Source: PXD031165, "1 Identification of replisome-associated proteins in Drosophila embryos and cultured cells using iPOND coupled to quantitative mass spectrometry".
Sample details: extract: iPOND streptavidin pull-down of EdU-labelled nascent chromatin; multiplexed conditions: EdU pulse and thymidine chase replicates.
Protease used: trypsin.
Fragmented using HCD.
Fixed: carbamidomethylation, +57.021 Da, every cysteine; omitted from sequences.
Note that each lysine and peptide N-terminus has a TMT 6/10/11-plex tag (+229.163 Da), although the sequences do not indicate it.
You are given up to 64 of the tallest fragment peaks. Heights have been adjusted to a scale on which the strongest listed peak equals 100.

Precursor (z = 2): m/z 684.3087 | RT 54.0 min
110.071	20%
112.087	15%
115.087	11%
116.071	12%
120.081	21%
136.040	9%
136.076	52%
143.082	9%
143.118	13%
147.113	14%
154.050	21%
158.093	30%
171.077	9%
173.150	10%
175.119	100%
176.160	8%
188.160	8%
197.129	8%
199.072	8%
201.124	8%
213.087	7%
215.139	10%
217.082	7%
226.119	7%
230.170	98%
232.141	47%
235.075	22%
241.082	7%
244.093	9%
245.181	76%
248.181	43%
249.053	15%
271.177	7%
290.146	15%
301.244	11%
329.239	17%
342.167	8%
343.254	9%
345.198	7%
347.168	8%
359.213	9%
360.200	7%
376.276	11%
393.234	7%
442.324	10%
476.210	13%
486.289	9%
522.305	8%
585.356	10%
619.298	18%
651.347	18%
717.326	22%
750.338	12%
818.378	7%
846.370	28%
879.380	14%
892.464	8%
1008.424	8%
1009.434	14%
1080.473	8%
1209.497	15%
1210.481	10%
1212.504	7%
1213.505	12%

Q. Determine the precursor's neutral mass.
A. (m/z − 1.00728) × 2 = 1366.603 Da.

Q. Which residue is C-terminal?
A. R = arginine.

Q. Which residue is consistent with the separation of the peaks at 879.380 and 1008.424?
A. The peaks are 129.044 apart, matching glutamate (E) with residue mass 129.043.

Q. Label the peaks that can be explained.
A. 175.119 y1 | 360.200 y3 | 619.298 b3 | 750.338 b4 | 879.380 b5 | 1008.424 b6 | 158.093 y1-NH3 | 112.087 imm R-NH3 | 230.170 intact tag

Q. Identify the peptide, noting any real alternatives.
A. MEEMEENAR
Certainty: 99%

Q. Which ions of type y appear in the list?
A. y1 and y3.

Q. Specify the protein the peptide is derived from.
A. Mitochondrial import inner membrane translocase subunit Tim10B (Tim9b, Q9Y0V3), residues 73 to 81.